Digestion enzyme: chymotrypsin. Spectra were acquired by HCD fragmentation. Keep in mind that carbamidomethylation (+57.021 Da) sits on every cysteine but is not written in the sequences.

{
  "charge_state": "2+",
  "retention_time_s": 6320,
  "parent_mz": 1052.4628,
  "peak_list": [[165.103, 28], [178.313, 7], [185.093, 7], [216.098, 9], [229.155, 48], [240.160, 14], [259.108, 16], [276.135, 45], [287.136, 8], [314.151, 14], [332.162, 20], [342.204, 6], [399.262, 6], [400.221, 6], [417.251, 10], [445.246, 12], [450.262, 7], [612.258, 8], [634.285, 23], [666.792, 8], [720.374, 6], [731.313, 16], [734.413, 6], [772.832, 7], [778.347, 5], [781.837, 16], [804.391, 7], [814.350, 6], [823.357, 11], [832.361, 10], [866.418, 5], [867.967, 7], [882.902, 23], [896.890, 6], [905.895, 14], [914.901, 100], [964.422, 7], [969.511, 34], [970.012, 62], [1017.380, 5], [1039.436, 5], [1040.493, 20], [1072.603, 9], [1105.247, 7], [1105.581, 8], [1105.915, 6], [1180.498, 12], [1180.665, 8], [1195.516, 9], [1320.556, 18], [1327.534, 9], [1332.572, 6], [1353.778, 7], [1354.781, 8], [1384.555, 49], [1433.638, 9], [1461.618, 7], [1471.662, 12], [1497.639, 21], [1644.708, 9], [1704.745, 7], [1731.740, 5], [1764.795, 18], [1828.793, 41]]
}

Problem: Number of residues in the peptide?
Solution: 18 residues in total.

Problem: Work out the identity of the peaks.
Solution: 634.285 [y5+], 804.391 [y7+], 964.422 [y8+], 1180.498 [y10+], 1327.534 [y11+], 1384.555 [y12+], 1497.639 [y13+], 1644.708 [y14+], 1731.740 [y15+], 1828.793 [y16+], 914.901 [y16++], 276.135 [b2+], 720.374 [b6+], 1320.556 [y12-CH4SO+], 1433.638 [y13-CH4SO+], 1764.795 [y16-CH4SO+], 882.902 [y16-CH4SO++], 905.895 [y16-H2O++], 259.108 [b2-NH3+], 314.151 [int PSF-H2O], 332.162 [int PSF], 445.246 [int PSFL]

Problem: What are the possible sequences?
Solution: FQPSFLGM[+15.9949]ESCGIHETTF
Estimated confidence: 99%

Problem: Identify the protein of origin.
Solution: Actin, cytoplasmic 2 (ACTG1, P63261), residues 262 to 279; number of other genes with the same peptide: 1.